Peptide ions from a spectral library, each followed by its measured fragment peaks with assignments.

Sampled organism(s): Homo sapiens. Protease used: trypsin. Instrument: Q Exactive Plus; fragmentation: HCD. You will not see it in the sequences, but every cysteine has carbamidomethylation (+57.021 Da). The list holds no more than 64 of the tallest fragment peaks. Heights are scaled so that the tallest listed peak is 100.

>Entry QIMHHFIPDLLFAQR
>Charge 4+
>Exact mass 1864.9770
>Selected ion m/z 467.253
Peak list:
[101.07,5] a(1)
[110.07,11] imm. H
[120.08,100] imm. F
[129.10,8]
[130.07,4]
[136.08,5]
[147.11,5]
[158.09,4] y(1)-NH3
[173.13,6]
[175.12,32] y(1)
[191.12,7] internal-FA-CO
[199.18,4]
[213.09,53] internal-PD
[214.15,6] a(2)
[219.11,4] internal-FA
[233.16,7]
[234.12,15]
[261.14,5] y(4)++
[262.12,4]
[269.12,5]
[286.15,9] y(2)-NH3
[288.20,5]
[298.18,7]
[303.18,19] y(2)
[315.15,4] b(5)-H2O++
[326.17,18] internal-IPD
[357.19,4] y(3)-NH3
[362.05,4]
[374.21,50] y(3)
[374.69,4]
[375.22,7]
[388.69,15] b(6)-H2O++
[389.18,7] b(6)-NH3++
[397.69,8] b(6)++
[398.19,4]
[416.21,4]
[431.23,6]
[431.72,13]
[440.24,7]
[445.23,9] b(7)-H2O++
[454.23,10] b(7)++
[485.25,8]
[487.23,4]
[489.25,8]
[504.26,13] y(4)-NH3
[521.28,97] y(4)
[551.27,14] b(9)-H2O++
[560.27,11] b(9)++
[602.29,8]
[630.28,9] b(5)-NH3
[634.37,9] y(5)
[647.31,6] b(5)
[666.32,4]
[674.36,21]
[689.39,5]
[776.36,6] b(6)-H2O
[777.35,15] b(6)-NH3
[794.37,10] b(6)
[831.42,6]
[889.45,7] b(7)-H2O
[890.43,18] b(7)-NH3
[907.46,14] b(7)
[1102.52,8] b(9)-NH3
[1119.54,6] b(9)
END
Assignment confidence: very high, 99%

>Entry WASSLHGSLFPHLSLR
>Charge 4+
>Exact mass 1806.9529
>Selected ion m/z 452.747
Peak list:
[110.07,89] imm. H
[120.08,87] imm. F
[129.10,8]
[130.07,19]
[132.08,38]
[143.12,17]
[144.08,5]
[147.11,7]
[158.10,10]
[159.08,4] internal-AS
[159.09,96] imm. W
[166.06,6]
[170.06,100]
[173.13,7] internal-SL-CO
[175.12,25] y(1)
[187.09,5]
[187.14,10]
[195.09,10] internal-HG
[201.12,5] internal-SL
[207.12,7] internal-PH-CO
[213.10,7]
[217.13,6] internal-FP-CO
[223.16,4] internal-LH-CO
[228.10,8]
[230.13,7] a(2)
[233.16,4]
[235.12,15] internal-PH
[240.13,15] internal-GSL-H2O
[241.10,6]
[245.13,5] internal-FP
[251.15,6] internal-LH
[258.15,7] internal-GSL
[282.12,4] internal-HGS
[285.13,4]
[288.20,5] y(2)
[313.19,25] y(5)++
[318.18,4]
[361.72,34] y(6)++
[375.23,29] y(3)
[395.20,6] internal-SLHG
[398.22,4]
[421.90,20] y(11)+++
[456.29,63]
[468.25,5]
[482.24,6]
[488.32,60] y(4)
[513.34,5]
[541.63,5]
[542.27,9]
[563.82,8] y(10)++
[625.38,28] y(5)
[632.35,10] y(11)++
[642.37,14]
[643.38,5]
[660.41,5]
[691.34,5]
[722.43,62] y(6)
[735.37,5]
[753.39,7]
[789.41,11]
[869.50,8] y(7)
[900.46,8]
[922.44,4]
[1126.63,9] y(10)
END
Assignment confidence: very high, 99%

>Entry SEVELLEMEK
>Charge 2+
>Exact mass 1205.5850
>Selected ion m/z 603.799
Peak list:
[101.07,6]
[102.06,14] imm. E
[104.05,5] imm. M
[110.07,18]
[115.09,12]
[120.08,20]
[126.05,10]
[129.07,5]
[129.10,32] y(1)-H2O
[130.09,12] y(1)-NH3
[136.08,21]
[141.10,5]
[143.08,18]
[143.12,7]
[147.11,25] y(1)
[154.05,16]
[169.10,9]
[171.08,15]
[173.13,8]
[175.12,13]
[181.10,5]
[183.11,5]
[187.14,8]
[189.09,62] a(2)
[199.07,6] b(2)-H2O
[199.18,34] internal-LL-CO
[201.12,19] internal-EV-CO
[215.14,8] internal-EL-CO
[217.08,100] b(2)
[226.15,7]
[227.18,13] internal-LL
[229.12,21] internal-EV
[240.13,7]
[243.13,18] internal-EL
[244.17,35]
[258.14,9] y(2)-H2O
[261.09,6] internal-EM
[261.15,5]
[276.16,9] y(2)
[292.13,5]
[316.15,10] b(3)
[330.16,6]
[341.22,16]
[342.20,8] internal-VEL
[356.22,8] internal-ELL
[389.19,7] y(3)-H2O
[407.19,26] y(3)
[444.25,5]
[445.19,5] b(4)
[485.26,7] internal-ELLE
[515.28,10]
[518.23,10] y(4)-H2O
[521.27,10]
[536.24,22] y(4)
[542.27,5]
[628.36,4]
[649.32,23] y(5)
[650.32,6]
[762.41,29] y(6)
[766.32,5]
[873.44,8] y(7)-H2O
[891.45,33] y(7)
[980.46,12]
[990.52,21] y(8)
END
Assignment confidence: very high, 99%

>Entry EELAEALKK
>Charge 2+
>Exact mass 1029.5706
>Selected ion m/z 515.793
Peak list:
[101.07,8]
[102.06,26] a(1)
[110.07,8]
[120.08,10]
[129.07,10]
[129.10,100] y(1)-H2O
[130.05,6]
[130.09,29] y(1)-NH3
[136.08,5]
[145.10,4]
[147.11,43] y(1)
[157.13,14] internal-LA-CO
[167.08,8]
[173.09,8] internal-AE-CO
[175.12,17]
[185.13,14] internal-LA
[195.08,20]
[197.13,6]
[201.09,24] internal-AE
[213.09,22]
[215.14,8]
[231.10,50] a(2)
[240.13,6]
[241.08,38] b(2)-H2O
[242.19,18] internal-LK
[249.12,5]
[257.20,9] y(2)-H2O
[258.15,8]
[259.09,48] b(2)
[272.12,32] internal-AEA
[275.21,36] y(2)
[304.16,5]
[314.17,14] internal-ELA
[326.17,14]
[330.21,6] y(6)++
[354.17,47] b(3)-H2O
[357.21,10]
[372.18,5] b(3)
[378.70,9]
[379.21,6]
[385.21,27] internal-LAEA
[386.75,12] y(7)++
[388.29,15] y(3)
[425.20,17] b(4)-H2O
[442.27,9] y(8)-H2O++
[459.33,39] y(4)
[470.30,5]
[496.24,5]
[498.29,9]
[506.25,7]
[506.79,22] parent-H2O++
[509.16,8]
[531.31,4]
[535.30,12]
[554.24,8] b(5)-H2O
[570.36,12] y(5)-H2O
[588.37,52] y(5)
[622.24,5]
[623.25,8]
[625.29,6] b(6)-H2O
[659.41,88] y(6)
[756.39,7]
[772.49,50] y(7)
[901.54,4] y(8)
END
Assignment confidence: very high, 99%